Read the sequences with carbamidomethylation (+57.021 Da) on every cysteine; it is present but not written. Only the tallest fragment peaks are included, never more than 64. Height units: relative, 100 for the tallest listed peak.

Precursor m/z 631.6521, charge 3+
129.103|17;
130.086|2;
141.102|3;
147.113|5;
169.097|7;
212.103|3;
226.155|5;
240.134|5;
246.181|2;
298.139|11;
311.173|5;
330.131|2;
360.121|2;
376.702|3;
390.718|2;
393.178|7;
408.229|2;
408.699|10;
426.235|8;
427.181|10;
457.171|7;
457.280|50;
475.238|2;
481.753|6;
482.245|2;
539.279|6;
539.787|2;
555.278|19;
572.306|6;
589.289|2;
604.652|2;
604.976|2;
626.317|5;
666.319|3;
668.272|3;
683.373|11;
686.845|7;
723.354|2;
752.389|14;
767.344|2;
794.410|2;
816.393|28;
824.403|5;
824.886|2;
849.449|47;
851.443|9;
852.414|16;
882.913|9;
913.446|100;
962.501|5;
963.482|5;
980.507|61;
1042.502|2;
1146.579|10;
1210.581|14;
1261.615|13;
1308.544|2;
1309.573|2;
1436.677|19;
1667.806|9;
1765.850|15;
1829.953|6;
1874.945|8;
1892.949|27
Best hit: KPAEEKPAEPPM[Oxidation]DPNVK
Reliability: 99%
PTMs: oxidation on M12
Chemical formula: C82H133N21O28S
Share of listed intensity explained: 77%
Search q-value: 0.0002
Source protein: Nucleosome assembly protein 1-like 1 isoform X1 (LOC113499831, A0A7E5W7I0)
Residues: 151-167
Protein's organism: Trichoplusia ni
Neutral mass: 1891.934 Da
Residues the ladder does not order: K1-P2, A3-E4, A8-E9, P11-M12, P14-N15
Annotation: y_8 at 913.45, b_9 at 980.51, y_4 at 457.28, y_8-CH4SO at 849.45, y_7 at 816.39, precursor at 1892.95, b_5 at 555.28, b_13 at 1436.68, y_1-H2O at 129.10, y_11 at 1210.58, int(PAE) at 298.14, b_6 at 683.37, y_7++ at 408.70, y_11-CH4SO at 1146.58, int(PAEE) at 427.18, y_15 at 1667.81, b_4 at 426.24, int(PA) at 169.10, y_5 at 572.31, b_10++ at 539.28, b_9-H2O++ at 481.75, y_1 at 147.11, b_2 at 226.16, int(PNV) at 311.17, b_9-H2O at 962.50, b_9-NH3 at 963.48, y_7-CH4SO++ at 376.70, int(PPM[Oxidation]DPN) at 668.27, int(PN) at 212.10, int(PA-CO) at 141.10, b_7++ at 390.72, int(AEE) at 330.13, y_2 at 246.18, b_9-NH3++ at 482.25, y_1-NH3 at 130.09, b_4-H2O at 408.23, int(PM[Oxidation]D) at 360.12

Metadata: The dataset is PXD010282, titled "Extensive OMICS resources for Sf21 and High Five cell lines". Organisms in this study: Spodoptera frugiperda and Trichoplusia ni. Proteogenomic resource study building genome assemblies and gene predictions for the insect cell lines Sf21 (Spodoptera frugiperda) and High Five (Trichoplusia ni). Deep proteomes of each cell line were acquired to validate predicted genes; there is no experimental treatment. Recorded for this sample: strain: High Five; material: cells; extract: tryptic peptides, high pH reversed-phase prefractionated; method: MaxQuant Andromeda peak list, HCD FTMS. enzyme=trypsin. The software merged each recognised isotope cluster into one peak at charge 1.